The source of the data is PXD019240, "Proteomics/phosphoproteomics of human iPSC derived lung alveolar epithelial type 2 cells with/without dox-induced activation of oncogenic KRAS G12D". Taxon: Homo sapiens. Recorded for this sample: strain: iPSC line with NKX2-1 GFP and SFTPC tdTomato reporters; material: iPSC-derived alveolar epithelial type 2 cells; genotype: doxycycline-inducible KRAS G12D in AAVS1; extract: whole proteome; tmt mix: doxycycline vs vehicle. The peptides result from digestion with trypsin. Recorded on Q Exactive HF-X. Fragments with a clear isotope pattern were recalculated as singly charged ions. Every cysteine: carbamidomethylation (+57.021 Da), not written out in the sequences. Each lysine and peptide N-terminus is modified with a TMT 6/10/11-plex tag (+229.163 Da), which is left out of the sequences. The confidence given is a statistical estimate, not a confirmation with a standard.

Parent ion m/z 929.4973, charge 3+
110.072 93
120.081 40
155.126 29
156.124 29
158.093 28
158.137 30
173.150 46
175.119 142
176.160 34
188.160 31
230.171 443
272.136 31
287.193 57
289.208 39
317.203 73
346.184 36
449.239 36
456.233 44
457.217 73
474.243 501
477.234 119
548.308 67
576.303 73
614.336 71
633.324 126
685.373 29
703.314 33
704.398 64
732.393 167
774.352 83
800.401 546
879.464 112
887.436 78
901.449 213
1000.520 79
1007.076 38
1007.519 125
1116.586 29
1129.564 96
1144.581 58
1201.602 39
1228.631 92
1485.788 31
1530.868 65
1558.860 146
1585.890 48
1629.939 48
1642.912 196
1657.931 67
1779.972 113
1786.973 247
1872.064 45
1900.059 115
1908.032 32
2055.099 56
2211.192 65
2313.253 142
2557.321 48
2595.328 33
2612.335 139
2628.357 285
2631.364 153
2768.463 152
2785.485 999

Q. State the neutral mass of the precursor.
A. Mass (neutral) 2785.470 Da, computed as (m/z − 1.00728) × 3.

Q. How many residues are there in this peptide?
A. Residues: 21.

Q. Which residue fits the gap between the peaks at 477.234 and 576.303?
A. Gap: 99.069 | Match: valine (V) | Residue mass: 99.068

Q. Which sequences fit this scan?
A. SCVGVFQHGKVEIIANDQGNR - very high

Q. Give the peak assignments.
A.
mz,ion
110.07,H immonium
120.08,F immonium
158.09,y1-NH3
175.12,y1
230.17,cleaved tag
272.14,y2-NH3
289.21,a1
317.20,b1
346.18,y3
449.24,a2
456.23,y4-H2O
457.22,y4-NH3
474.24,y4
477.23,b2
548.31,a3
576.30,b3
633.32,b4
703.31,y6
704.40,a5
732.39,b5
774.35,y7
879.46,b6
887.44,y8
1000.52,y9
1007.08,b14 2+
1007.52,b7
1116.59,a8
1129.56,y10
1144.58,b8
1201.60,b9
1228.63,y11
1530.87,a10
1558.86,b10
1585.89,y12
1629.94,a11
1642.91,y13
1657.93,b11
1779.97,y14
1786.97,b12
1872.06,a13
1900.06,b13
1908.03,y15
2055.10,y16
2211.19,y18
2313.25,b17
2595.33,b20-NH3

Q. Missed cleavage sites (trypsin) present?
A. missed=1; after K10.

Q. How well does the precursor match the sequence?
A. +0.1 ppm, based on a calculated m/z of 929.4973.